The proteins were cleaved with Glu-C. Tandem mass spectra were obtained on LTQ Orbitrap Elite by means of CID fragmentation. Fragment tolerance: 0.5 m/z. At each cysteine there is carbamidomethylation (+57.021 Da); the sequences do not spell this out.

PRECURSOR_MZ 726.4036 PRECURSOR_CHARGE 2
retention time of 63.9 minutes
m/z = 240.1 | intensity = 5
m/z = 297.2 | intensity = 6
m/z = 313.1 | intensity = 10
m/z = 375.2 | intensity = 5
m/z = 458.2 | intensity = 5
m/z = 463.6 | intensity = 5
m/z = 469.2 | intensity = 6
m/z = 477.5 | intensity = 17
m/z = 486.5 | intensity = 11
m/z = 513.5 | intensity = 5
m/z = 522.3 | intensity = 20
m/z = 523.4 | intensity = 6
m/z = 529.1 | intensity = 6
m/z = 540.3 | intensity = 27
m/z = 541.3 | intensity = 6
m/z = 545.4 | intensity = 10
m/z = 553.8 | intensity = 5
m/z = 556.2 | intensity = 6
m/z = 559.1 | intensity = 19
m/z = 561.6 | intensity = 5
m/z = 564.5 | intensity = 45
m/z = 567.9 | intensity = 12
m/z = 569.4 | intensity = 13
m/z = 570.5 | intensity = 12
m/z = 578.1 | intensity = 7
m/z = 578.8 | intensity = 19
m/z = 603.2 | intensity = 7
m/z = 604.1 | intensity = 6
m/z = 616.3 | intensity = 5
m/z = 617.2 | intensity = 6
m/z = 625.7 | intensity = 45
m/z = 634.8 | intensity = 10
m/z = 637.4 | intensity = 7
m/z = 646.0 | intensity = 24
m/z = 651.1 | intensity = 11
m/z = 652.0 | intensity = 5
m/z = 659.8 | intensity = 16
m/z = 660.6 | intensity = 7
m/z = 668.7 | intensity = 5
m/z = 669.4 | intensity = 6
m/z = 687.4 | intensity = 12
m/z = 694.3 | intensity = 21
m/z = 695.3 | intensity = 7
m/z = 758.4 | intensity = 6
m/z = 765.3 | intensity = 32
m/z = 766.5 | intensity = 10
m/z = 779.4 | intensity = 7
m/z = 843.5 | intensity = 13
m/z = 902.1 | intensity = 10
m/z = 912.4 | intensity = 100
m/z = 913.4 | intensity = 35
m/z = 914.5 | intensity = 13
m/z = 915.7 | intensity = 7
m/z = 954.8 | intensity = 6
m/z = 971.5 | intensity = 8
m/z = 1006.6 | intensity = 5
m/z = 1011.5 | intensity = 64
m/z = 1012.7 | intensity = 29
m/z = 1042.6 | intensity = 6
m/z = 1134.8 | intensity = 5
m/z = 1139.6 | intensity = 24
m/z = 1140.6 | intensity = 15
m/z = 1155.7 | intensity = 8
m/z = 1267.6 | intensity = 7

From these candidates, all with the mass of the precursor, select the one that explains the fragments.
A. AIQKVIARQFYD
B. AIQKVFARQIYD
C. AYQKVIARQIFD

B; AIQKVFARQIYD.

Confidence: firm
Identified fragments: y2 at 297.2 | b3 at 313.1 | b5-H2O at 522.3 | b5 at 540.3 | b5 iso1 at 541.3 | y10++ at 634.8 | b6-H2O at 669.4 | b6 at 687.4 | y5 at 694.3 | y5 iso1 at 695.3 | b7 at 758.4 | y6 at 765.3 | y6 iso1 at 766.5 | y7 at 912.4 | y7 iso1 at 913.4 | y8 at 1011.5 | y8 iso1 at 1012.7 | b9 at 1042.6 | y9 at 1139.6 | y9 iso1 at 1140.6 | b10 at 1155.7 | y10 at 1267.6